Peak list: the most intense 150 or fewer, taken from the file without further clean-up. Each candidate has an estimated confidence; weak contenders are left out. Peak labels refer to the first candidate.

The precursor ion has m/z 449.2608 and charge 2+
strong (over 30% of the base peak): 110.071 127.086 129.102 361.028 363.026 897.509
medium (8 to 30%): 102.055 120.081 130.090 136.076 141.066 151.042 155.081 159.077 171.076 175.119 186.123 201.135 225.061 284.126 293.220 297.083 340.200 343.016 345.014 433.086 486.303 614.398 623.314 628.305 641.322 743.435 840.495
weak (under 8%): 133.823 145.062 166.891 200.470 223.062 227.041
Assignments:
* 129.10 = y1-H2O
* 897.51 = precursor
* 127.09 = a2
* 102.06 = imm E
* 155.08 = b2
* 486.30 = y4
* 840.50 = y7
* 284.13 = b3
* 614.40 = y5
* 743.44 = y6
* 623.31 = b6
Peptide: GPEKPNKK
Certainty: 0.99
Modifications: none | Precursor mass error: -1.0 ppm | Explained intensity: 42% | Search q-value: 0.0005 | Precursor neutral mass: 896.507 Da | Stretches of unproven order: P5-N6

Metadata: Protease: trypsin.